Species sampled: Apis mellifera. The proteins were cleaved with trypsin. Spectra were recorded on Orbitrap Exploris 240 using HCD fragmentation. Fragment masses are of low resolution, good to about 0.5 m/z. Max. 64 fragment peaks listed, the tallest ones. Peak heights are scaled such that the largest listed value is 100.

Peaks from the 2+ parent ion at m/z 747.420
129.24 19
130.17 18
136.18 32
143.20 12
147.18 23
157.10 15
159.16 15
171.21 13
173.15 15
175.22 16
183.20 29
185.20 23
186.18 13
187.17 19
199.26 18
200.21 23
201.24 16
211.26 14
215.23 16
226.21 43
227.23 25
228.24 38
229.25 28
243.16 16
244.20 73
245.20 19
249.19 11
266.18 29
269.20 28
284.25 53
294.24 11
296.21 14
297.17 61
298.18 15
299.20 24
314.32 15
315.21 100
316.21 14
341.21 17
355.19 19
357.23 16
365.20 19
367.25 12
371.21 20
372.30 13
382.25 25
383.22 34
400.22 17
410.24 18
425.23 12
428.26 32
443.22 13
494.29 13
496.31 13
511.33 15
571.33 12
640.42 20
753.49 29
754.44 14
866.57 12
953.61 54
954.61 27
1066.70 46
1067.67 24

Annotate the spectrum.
[(147.18, "y1"), (284.25, "y2"), (383.22, "y3"), (511.33, "y4"), (640.42, "y5"), (753.49, "y6"), (866.57, "y7"), (953.61, "y8"), (1066.70, "y9"), (244.20, "b2"), (315.21, "b3"), (428.26, "b4"), (129.24, "y1-H2O"), (266.18, "y2-H2O"), (365.20, "y3-H2O"), (494.29, "y4-NH3"), (226.21, "b2-H2O"), (297.17, "b3-H2O"), (410.24, "b4-H2O"), (400.22, "a4"), (754.44, "y6+i"), (954.61, "y8+i"), (1067.67, "y9+i")]

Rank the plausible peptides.
ENAILSIIEQVHK 99%

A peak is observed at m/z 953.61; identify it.
m/z 953.61 is assigned as y8, that is, the last 8 residues (SIIEQVHK), charge 1+.

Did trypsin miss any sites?
No missed cleavages.